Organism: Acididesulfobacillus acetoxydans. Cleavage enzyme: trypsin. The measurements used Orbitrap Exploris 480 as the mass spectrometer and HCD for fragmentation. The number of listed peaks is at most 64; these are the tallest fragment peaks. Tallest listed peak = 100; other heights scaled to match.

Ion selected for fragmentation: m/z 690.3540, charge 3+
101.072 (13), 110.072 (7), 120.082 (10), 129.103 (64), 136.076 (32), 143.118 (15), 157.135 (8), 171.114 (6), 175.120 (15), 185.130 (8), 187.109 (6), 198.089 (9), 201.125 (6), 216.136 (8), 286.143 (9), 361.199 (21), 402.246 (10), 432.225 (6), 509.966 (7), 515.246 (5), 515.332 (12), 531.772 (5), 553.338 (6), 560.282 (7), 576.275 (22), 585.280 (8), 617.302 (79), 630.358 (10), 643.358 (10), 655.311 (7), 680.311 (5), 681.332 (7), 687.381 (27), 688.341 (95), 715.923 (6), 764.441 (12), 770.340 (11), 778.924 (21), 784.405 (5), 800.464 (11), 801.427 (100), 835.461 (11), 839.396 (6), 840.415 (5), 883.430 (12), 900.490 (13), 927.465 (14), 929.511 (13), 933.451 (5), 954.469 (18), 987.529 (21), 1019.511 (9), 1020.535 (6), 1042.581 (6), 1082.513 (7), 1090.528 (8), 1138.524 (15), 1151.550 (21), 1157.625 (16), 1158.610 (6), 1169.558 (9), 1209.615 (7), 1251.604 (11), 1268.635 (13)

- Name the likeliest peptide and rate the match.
  SKYFEDLAQSVIAGQQER
Estimated probability: 99%

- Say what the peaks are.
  [(101.072, "imm. Q"), (120.082, "imm. F"), (136.076, "imm. Y"), (157.135, "internal LA-CO"), (175.120, "y1"), (185.130, "internal LA"), (187.109, "internal SV"), (216.136, "b2"), (432.225, "y3"), (560.282, "y4"), (576.275, "b10-H2O²⁺"), (585.280, "b10²⁺"), (617.302, "y5"), (655.311, "b5"), (688.341, "y6"), (770.340, "b6"), (784.405, "y7-NH3"), (801.427, "y7"), (883.430, "b7"), (900.490, "y8"), (927.465, "y16²⁺"), (954.469, "b8"), (987.529, "y9"), (1082.513, "b9"), (1151.550, "b10-H2O"), (1169.558, "b10"), (1251.604, "b11-NH3"), (1268.635, "b11")]
Another precursor seems to contribute: VDKVNAGENYIGDVKDIELGDLVQR [z=4] - y3 402.246, y4 515.332, y5 630.358, y6 687.381, y7 800.464, y8 929.511, b10 1090.528, y10 1157.625